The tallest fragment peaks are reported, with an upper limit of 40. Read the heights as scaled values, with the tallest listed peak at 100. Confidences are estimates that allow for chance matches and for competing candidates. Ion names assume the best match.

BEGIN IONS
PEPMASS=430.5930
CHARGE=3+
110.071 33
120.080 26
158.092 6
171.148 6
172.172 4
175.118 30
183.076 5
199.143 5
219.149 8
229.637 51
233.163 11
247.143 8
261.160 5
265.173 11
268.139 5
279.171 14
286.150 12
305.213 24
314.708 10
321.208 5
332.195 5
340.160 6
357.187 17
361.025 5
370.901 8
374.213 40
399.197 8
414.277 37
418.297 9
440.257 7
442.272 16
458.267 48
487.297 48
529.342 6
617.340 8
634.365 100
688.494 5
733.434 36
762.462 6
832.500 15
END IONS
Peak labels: 634.365: y_5, 229.637: b_1^2, 487.297: y_4, 458.267: b_1, 374.213: y_3, 733.434: y_6, 110.071: H immonium, 175.118: y_1, 120.080: F immonium, 305.213: whole tag, 357.187: y_3-17, 832.500: y_7, 279.171: b_2^2, 286.150: y_2-17, 233.163: internal-FI-28, 247.143: internal-VF, 617.340: y_5-17, 219.149: internal-VF-28, 158.092: y_1-17, 171.148: internal-VV-28, 529.342: a_2, 261.160: internal-FI, 332.195: internal-FIA, 199.143: internal-VV
Ranking:
1. (+304.21)-H(+15.99)VVFIAQR (highly likely)
Elemental formula: C53[13C]7H97N15[15N]2O14 | Monoisotopic mass: 1288.7576 Da | Error: -0.4 ppm | Bond coverage: 6 of 7 | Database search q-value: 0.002 | Species: Mus musculus | Stretches of unproven order: A6-Q7

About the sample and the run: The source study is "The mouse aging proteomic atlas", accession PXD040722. Sampled organism(s): Mus musculus. Recorded for this sample: strain: C57BL/6J; genotype: wild type; mixed in run: ages 6, 15, 24 and 30 months. Proteins were subjected to digestion with trypsin. Measured on Orbitrap Fusion Lumos.